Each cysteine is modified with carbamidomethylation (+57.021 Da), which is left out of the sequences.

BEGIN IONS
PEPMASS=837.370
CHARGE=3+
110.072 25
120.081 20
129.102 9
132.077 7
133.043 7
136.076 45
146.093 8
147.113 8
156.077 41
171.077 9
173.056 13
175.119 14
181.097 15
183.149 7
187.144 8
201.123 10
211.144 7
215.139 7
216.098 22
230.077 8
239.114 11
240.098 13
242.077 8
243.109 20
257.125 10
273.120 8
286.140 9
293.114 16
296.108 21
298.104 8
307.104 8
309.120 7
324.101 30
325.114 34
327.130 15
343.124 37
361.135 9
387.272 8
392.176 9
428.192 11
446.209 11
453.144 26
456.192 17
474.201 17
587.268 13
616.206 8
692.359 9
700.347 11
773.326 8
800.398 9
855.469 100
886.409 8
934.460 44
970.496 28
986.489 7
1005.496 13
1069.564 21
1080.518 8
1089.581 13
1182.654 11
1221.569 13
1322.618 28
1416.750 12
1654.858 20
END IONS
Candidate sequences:
* GDSTIYCYEVTSEAPHLCALSH: 90%
Mods: only the fixed ones; Formula: C107H160N28O38S2; Calculated monoisotopic mass: 2509.0890 Da; Bond coverage: 9 of 21; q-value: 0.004; Neutral mass: 2509.088 Da; Termini: one end was not made by the enzyme; Residues whose order the peaks leave open: G1-D2, S3-T4, I5-V10, S12-E13, P15-H16, L17-L20
Identified fragments: 136.076 [Imm-Y], 934.460 [y8], 156.077 [y1], 343.124 [b4-H2O], 1322.618 [y12], 453.144 [internal-CYE], 110.072 [Imm-H], 243.109 [y2], 173.056 [b2], 1005.496 [y9], 1221.569 [y11], 700.347 [y6], 692.359 [internal-PHLCAL], 361.135 [b4], 616.206 [internal-YCYE], 242.077 [b3-H2O], 133.043 [Imm-C(cam)]

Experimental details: Organisms in this study: Spodoptera frugiperda and Trichoplusia ni. Sample conditions: strain: Sf21; material: cells; extract: tryptic peptides, high pH reversed-phase prefractionated; method: MaxQuant Andromeda peak list, HCD FTMS. Proteins were subjected to digestion with trypsin. Where isotope peaks gave a fragment's charge, it was converted to its singly charged m/z.